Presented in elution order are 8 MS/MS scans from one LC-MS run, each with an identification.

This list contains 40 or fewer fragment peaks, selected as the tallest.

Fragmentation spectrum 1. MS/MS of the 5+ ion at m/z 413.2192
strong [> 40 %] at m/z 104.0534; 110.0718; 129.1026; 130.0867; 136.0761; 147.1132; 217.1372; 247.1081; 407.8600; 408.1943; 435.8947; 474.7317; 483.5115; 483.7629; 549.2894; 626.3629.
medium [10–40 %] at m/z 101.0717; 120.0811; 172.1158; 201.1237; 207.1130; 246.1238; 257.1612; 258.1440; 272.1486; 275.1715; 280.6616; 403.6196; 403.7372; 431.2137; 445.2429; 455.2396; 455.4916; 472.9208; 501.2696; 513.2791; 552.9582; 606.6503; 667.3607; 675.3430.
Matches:
1. MLQRIDAHNTRQPPEQK (prob. 90%)
Annotated peaks:
147.1132 y1
275.1715 y2
501.2696 y4
549.2894 y9 2+
435.8947 y11 3+
606.6503 y15 3+
129.1026 y1-H2O
130.0867 y1-NH3
257.1612 y2-H2O
258.1440 y2-NH3
217.1372 a2
513.2791 internal-QRID
101.0717 immonium Q
104.0534 immonium M
110.0718 immonium H

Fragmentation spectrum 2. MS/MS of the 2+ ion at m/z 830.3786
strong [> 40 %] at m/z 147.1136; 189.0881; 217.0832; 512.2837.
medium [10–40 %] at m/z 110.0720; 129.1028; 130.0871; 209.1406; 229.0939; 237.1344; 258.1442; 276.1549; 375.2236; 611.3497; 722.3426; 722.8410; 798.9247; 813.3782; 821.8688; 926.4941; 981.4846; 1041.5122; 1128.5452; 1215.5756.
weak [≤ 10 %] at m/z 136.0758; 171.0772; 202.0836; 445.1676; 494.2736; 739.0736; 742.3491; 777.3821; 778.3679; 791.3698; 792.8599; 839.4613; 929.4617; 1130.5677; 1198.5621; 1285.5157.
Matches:
1. SENNSSN[+0.9840]SDIVHVEK (prob. 99%)
Annotated peaks:
147.1136 y1
276.1549 y2
375.2236 y3
512.2837 y4
611.3497 y5
839.4613 y7
926.4941 y8
1041.5122 y9
1128.5452 y10
1215.5756 y11
722.3426 y13 2+
217.0832 b2
445.1676 b4
1285.5157 b12
129.1028 y1-H2O
130.0871 y1-NH3
258.1442 y2-H2O
494.2736 y4-H2O
1198.5621 y11-NH3
189.0881 a2
821.8688 precursor-NH3 2+
202.0836 internal-NS
209.1406 internal-VH-CO
229.0939 internal-NN
237.1344 internal-VH
110.0720 immonium H

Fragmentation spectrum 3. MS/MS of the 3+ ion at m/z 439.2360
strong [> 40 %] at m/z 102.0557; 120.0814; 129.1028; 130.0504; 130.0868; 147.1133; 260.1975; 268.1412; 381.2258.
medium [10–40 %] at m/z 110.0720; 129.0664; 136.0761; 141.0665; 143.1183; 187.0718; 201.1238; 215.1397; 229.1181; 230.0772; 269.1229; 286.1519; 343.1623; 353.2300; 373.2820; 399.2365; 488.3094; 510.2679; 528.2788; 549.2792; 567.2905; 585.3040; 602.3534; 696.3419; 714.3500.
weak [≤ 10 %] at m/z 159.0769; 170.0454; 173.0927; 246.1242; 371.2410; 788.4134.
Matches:
1. ERLEGENDLLK (prob. 99%)
Annotated peaks:
147.1133 y1
260.1975 y2
373.2820 y3
488.3094 y4
602.3534 y5
788.4134 y7
286.1519 b2
399.2365 b3
528.2788 b4
585.3040 b5
714.3500 b6
129.1028 y1-H2O
130.0868 y1-NH3
268.1412 b2-H2O
269.1229 b2-NH3
381.2258 b3-H2O
510.2679 b4-H2O
567.2905 b5-H2O
102.0557 a1
371.2410 a3
159.0769 internal-EG-CO
187.0718 internal-EG
201.1238 internal-DL-CO
229.1181 internal-DL
230.0772 internal-ND
343.1623 internal-NDL

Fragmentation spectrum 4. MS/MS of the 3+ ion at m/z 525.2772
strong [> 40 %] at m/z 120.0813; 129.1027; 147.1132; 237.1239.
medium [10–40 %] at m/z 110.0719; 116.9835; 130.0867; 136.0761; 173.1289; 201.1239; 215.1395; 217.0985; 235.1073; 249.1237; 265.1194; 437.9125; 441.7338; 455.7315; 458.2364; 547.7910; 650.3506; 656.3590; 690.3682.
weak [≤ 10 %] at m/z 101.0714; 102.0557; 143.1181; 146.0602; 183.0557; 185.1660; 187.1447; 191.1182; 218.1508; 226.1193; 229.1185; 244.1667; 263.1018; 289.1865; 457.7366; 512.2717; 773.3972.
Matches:
1. FDPNERYLHLAAK (prob. 90%)
Annotated peaks:
147.1132 y1
218.1508 y2
289.1865 y3
656.3590 y11 2+
437.9125 y11 3+
263.1018 b2
129.1027 y1-H2O
130.0867 y1-NH3
201.1239 y2-NH3
235.1073 a2
773.3972 internal-PNERYL
102.0557 immonium E
110.0719 immonium H
120.0813 immonium F
136.0761 immonium Y

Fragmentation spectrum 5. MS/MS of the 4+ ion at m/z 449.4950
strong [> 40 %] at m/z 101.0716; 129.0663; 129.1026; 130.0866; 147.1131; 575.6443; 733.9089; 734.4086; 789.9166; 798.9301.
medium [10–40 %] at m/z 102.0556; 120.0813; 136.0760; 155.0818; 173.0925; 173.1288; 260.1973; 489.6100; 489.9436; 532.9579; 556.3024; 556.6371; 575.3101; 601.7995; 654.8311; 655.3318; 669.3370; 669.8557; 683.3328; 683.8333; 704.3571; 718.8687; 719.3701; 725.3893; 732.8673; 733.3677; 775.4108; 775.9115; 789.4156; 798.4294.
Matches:
1. AGAEGFVRVDRDYVLK (prob. 90%)
Annotated peaks:
147.1131 y1
260.1973 y2
733.9089 y12 2+
489.6100 y12 3+
798.4294 y13 2+
556.3024 y14 3+
575.3101 y15 3+
129.0663 b2
129.1026 y1-H2O
130.0866 y1-NH3
789.9166 y13-NH3 2+
101.0716 a2
102.0556 immonium E
120.0813 immonium F
136.0760 immonium Y
489.9436 y12 3+ isotope
556.6371 y14 3+ isotope
575.6443 y15 3+ isotope
734.4086 y12 2+ isotope
798.9301 y13 2+ isotope

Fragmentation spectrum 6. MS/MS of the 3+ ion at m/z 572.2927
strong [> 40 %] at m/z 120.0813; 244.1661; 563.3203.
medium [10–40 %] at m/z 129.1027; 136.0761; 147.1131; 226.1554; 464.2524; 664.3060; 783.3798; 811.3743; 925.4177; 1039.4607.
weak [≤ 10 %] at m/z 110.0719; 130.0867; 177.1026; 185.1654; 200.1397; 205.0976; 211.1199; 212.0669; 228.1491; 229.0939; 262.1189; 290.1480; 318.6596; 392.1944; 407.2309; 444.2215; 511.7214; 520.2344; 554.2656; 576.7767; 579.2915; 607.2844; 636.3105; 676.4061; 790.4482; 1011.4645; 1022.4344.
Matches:
1. ARESYGFNNIVGYPK (prob. 99%)
Annotated peaks:
147.1131 y1
244.1661 y2
407.2309 y3
464.2524 y4
563.3203 y5
676.4061 y6
790.4482 y7
228.1491 b2
444.2215 b4
607.2844 b5
664.3060 b6
811.3743 b7
925.4177 b8
1039.4607 b9
520.2344 b9 2+
576.7767 b10 2+
129.1027 y1-H2O
130.0867 y1-NH3
226.1554 y2-H2O
211.1199 b2-NH3
1022.4344 b9-NH3
511.7214 b9-NH3 2+
579.2915 a5
636.3105 a6
783.3798 a7
1011.4645 a9
177.1026 internal-GF-CO
205.0976 internal-GF
229.0939 internal-NN
262.1189 internal-FN
120.0813 immonium F
136.0761 immonium Y

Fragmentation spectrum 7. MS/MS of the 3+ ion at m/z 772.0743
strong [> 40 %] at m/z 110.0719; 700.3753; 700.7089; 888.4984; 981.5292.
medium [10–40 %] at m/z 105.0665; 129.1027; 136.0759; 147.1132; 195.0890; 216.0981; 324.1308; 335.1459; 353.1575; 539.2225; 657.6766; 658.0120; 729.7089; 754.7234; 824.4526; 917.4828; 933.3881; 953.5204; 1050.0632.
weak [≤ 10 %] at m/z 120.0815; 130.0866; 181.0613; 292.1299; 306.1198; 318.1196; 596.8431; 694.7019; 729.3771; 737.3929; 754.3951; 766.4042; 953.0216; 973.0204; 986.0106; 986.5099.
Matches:
1. SQHGEPLLMEYSRQELLRK (prob. 90%)
Annotated peaks:
147.1132 y1
596.8431 y9 2+
888.4984 y14 2+
953.0216 y15 2+
981.5292 y16 2+
1050.0632 y17 2+
700.3753 y17 3+
216.0981 b2
353.1575 b3
539.2225 b5
129.1027 y1-H2O
130.0866 y1-NH3
973.0204 y16-NH3 2+
335.1459 b3-H2O
766.4042 precursor-NH3 3+
195.0890 internal-HG
306.1198 internal-HGE-H2O
324.1308 internal-HGE
110.0719 immonium H
136.0759 immonium Y
700.7089 y17 3+ isotope
953.5204 y15 2+ isotope

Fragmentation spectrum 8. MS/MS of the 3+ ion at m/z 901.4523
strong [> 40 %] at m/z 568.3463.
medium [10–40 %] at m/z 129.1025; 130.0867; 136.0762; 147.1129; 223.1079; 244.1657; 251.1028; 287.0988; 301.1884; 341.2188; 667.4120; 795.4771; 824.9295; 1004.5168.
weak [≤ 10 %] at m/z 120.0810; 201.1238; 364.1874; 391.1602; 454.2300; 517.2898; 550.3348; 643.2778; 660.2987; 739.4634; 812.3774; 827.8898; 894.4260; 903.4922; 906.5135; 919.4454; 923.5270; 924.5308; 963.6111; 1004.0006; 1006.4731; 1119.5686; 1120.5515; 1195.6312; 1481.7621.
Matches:
1. SYLSSSAPSSSPAGLDGSQQGAVPGLGPK (prob. 90%)
Annotated peaks:
147.1129 y1
244.1657 y2
301.1884 y3
568.3463 y6
667.4120 y7
795.4771 y9
923.5270 y10
1195.6312 y13
824.9295 y18 2+
1004.0006 y22 2+
251.1028 b2
364.1874 b3
129.1025 y1-H2O
130.0867 y1-NH3
906.5135 y10-NH3
223.1079 a2
201.1238 internal-LS
454.2300 internal-PAGLD
136.0762 immonium Y
924.5308 y10 isotope

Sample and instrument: Species of origin: Homo sapiens. Conditions of this sample: method: Q Exactive, LC-MS/MS. Cleavage enzyme: trypsin. Fragmentation was done with HCD.